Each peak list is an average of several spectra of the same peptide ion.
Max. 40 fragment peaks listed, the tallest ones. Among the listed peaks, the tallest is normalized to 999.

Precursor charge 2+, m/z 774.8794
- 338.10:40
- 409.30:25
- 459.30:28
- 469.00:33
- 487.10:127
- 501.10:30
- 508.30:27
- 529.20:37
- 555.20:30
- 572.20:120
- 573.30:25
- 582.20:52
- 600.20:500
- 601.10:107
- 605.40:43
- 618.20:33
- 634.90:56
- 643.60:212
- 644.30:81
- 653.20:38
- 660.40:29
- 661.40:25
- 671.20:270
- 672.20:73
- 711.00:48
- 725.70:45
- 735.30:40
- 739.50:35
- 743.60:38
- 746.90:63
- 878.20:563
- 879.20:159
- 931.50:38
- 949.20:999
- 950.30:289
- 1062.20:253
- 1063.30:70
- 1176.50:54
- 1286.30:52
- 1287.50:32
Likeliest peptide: VYSHIAPYMGGPEK (confidence 99%)
Modified residues: none
Formula: C71H105N17O20S
Monoisotopic mass: 1547.7442 Da
Cleavages seen: 5 of 13
Organism: Escherichia coli
Stretches of unproven order: V1-Y2, S3-I5, P7-Y8, M9-G11, P12-K14
Explained peaks: 618.20 = y6 | 878.20 = y8 | 949.20 = y9 | 1286.30 = y12 | 643.60 = y12^2+ | 600.20 = b5 | 671.20 = b6 | 1176.50 = b11 | 582.20 = b5-H2O | 653.20 = b6-H2O | 572.20 = a5 | 487.10 = y5 or b4 | 1062.20 = b9 or y10 | 601.10 = b5 iso1 | 672.20 = b6 iso1 | 879.20 = y8 iso1 | 950.30 = y9 iso1 | 1287.50 = y12 iso1

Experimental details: The material is from Escherichia coli. Fragmentation mode: CID. Fragment tolerance: 0.5 m/z.